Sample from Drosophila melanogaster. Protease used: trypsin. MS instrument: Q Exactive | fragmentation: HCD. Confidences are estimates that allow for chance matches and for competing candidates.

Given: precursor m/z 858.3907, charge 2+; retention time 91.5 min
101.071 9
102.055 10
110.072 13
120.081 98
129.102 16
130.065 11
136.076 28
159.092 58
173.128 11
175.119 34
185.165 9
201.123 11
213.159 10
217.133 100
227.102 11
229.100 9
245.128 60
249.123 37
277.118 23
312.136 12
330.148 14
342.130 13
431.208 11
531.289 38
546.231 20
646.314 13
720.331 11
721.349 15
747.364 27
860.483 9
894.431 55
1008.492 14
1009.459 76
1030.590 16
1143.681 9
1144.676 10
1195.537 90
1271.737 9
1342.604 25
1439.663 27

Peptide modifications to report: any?
No reportable modification.

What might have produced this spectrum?
1. FEPFWDFTDNLER (99%)

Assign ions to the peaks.
mz,ion
175.12,y1
531.29,y4
646.31,y5
747.36,y6
894.43,y7
1009.46,y8
1195.54,y9
1342.60,y10
1439.66,y11
720.33,y11++
277.12,b2
249.12,a2
217.13,int. PF-CO
227.10,int. EP
245.13,int. PF
431.21,int. PFW
546.23,int. PFWD
102.06,Imm-E
120.08,Imm-F
159.09,Imm-W